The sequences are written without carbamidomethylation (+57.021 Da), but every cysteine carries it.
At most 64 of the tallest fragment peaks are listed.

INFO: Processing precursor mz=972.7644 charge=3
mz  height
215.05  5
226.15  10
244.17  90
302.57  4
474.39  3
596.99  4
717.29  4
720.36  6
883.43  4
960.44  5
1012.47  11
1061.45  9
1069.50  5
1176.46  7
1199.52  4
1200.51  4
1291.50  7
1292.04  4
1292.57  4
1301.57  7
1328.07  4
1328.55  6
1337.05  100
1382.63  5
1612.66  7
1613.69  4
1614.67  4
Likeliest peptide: YRGETLYEGPTDDDCAIGIRDCDPK (highly likely)
PTMs: only the fixed ones
Calculated mass: 2915.2702 Da
Intensity explained: 78%
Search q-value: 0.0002
Explained peaks:
  1337.05 b23^2
  244.17 y2
  1012.47 b8
  226.15 y2-H2O
  1612.66 b14
  720.36 b6
  1328.55 b23-NH3^2
  1382.63 b12
  1069.50 b9
  960.44 y8
  1199.52 b21^2
  1328.07 b23-H2O^2
  883.43 b7

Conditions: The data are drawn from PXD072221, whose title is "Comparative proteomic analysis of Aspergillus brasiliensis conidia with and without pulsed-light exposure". This sample is of Aspergillus brasiliensis CBS 101740 origin. Recorded for this sample: strain: CBS 101740; material: conidia; treatment: pulsed light; dose: 1.24 J/cm2. The proteins had been digested by trypsin. Recorded on Q Exactive HF.